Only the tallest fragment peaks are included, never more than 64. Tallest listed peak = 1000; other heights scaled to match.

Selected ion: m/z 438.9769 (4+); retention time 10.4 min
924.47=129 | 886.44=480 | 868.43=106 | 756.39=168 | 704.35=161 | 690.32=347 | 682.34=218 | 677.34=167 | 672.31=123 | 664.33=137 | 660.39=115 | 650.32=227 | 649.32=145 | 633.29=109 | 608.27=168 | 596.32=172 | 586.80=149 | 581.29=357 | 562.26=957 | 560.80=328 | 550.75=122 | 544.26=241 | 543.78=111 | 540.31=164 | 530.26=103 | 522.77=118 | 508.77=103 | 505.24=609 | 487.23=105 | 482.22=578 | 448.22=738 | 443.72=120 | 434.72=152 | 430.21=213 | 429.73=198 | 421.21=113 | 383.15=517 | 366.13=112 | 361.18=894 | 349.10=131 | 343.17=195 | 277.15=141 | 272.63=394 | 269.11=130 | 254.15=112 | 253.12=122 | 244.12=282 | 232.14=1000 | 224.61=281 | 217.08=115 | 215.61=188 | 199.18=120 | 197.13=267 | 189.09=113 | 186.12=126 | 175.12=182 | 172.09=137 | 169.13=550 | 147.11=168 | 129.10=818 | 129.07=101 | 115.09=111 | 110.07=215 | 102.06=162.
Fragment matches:
175.12 → y1 +R
232.14 → y2 +G
361.18 → y3 +E
448.22 → y4 +S
224.61 → y4²⁺
505.24 → y5 +G
253.12 → y5²⁺
562.26 → y6 +G
633.29 → y7 +A
690.32 → y8 +G
886.44 → y10 +PV
443.72 → y10²⁺
586.80 → y13²⁺ +TGK
383.15 → b3 +NMH
482.22 → b4 +V
581.29 → b5 +V
682.34 → b6 +T
560.80 → b11²⁺
596.32 → b12²⁺ +A
343.17 → y3-H2O
172.09 → y3-H2O²⁺
430.21 → y4-H2O
215.61 → y4-H2O²⁺
487.23 → y5-H2O
244.12 → y5-H2O²⁺
272.63 → y6-H2O²⁺
672.31 → y8-H2O
868.43 → y10-H2O
664.33 → b6-H2O
434.72 → parent-NH3⁴⁺
129.07 → internal GA
169.13 → internal PV-CO
186.12 → internal GK
189.09 → internal SE-CO
197.13 → internal PV
217.08 → internal SE
254.15 → internal PVG
269.11 → internal MH
102.06 → imm. E
110.07 → imm. H
Top hit: NMHVVTGKPVGAGGSEGR (0.99)
Modifications: none; Monoisotopic mass: 1751.8737 Da; Cleavages seen: 13 of 17; From protein: Glutamate dehydrogenase (Celly_1161, F0RFP1); Position in protein: 179-196; Protein's organism: Cellulophaga lytica; Observed mass: 1751.878 Da

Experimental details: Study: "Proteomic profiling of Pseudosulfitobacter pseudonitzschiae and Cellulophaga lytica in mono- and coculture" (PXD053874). Species in the dataset: Cellulophaga lytica and Pseudosulfitobacter pseudonitzschiae. The sample: material: cells from agar colonies; medium: RMAR agar (1.2% agar). Proteins were subjected to digestion with trypsin. Mass spectrometer Orbitrap Exploris 480, fragmentation HCD.